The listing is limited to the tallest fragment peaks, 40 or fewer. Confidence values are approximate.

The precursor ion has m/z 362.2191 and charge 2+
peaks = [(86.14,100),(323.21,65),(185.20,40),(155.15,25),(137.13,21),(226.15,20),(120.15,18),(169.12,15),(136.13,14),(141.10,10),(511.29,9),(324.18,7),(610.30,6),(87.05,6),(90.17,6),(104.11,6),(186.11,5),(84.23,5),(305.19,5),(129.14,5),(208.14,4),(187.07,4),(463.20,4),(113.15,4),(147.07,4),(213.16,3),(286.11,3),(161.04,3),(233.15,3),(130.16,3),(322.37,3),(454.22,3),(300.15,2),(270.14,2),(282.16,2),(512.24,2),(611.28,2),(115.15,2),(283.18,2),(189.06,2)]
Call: LVGMPAK[Label:13C(6)15N(2)], 0.99
Theoretical neutral mass: 722.4240 Da
Intensity explained: 48%
Source protein: Stress-70 protein, mitochondrial (HSPA9, P38646)
Location: 100-106
Order not fixed by the main ion series: none
Peak annotations: 104.11 (M immonium); 137.13 (y1-H2O+); 155.15 (y1+); 185.20 (a2+); 208.14 (y2-H2O+); 213.16 (b2+); 226.15 (y2+); 270.14 (b3+); 305.19 (y3-H2O+); 323.21 (y3+); 454.22 (y4+); 511.29 (y5+); 512.24 (y5+ 13C); 610.30 (y6+); 611.28 (y6+ 13C)

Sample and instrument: This one is from Homo sapiens. Analysis was carried out on Orbitrap Fusion. Fragment m/z values are accurate only to about 0.5.